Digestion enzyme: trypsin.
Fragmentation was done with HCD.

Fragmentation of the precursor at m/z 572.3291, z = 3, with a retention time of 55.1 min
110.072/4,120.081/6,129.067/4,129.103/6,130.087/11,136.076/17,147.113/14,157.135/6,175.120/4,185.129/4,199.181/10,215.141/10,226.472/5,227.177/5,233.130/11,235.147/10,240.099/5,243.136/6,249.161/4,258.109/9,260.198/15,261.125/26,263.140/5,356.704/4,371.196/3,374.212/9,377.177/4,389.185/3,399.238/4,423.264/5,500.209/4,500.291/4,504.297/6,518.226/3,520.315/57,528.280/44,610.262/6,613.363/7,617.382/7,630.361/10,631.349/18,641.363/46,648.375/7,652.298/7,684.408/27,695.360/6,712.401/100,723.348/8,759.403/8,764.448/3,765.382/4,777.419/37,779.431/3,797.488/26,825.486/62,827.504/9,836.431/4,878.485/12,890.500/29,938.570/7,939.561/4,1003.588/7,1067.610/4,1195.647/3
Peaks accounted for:
  147.113 y1
  260.198 y2
  423.264 y3
  520.315 y4
  648.375 y5
  777.419 y6
  890.500 y7
  1003.588 y8
  399.238 b3
  528.280 b4
  641.363 b5
  712.401 b6
  356.704 b6++
  825.486 b7
  938.570 b8
  1067.610 b9
  129.103 y1-H2O
  130.087 y1-NH3
  631.349 y5-NH3
  759.403 y6-H2O
  684.408 a6
  797.488 a7
  157.135 int(LA-CO)
  185.129 int(LA)
  199.181 int(LL-CO)
  215.141 int(LE-CO)
  227.177 int(LL)
  233.130 int(PY-CO)
  240.099 int(EQ-H2O)
  243.136 int(LE)
  258.109 int(EQ)
  261.125 int(PY)
  371.196 int(LEQ)
  374.212 int(PYI)
  389.185 int(QPY)
  518.226 int(EQPY)
  136.076 imm. Y
Rank 1: RLEELALLEQPYIK
Posterior probability: 99%
Also possible: -
PTMs: none
Chemical formula: C79H131N19O23
Calculated monoisotopic mass: 1713.9665 Da
Bonds covered: 11 of 13
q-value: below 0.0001
Measured neutral mass: 1713.965 Da
Stretches of unproven order: R1-E3
Further peaks fit a co-eluting peptide: AHTDAGGIILLFQDDK (3+), giving b7 610.262, y5 652.298, b8 723.348, y6 765.382, b9 836.431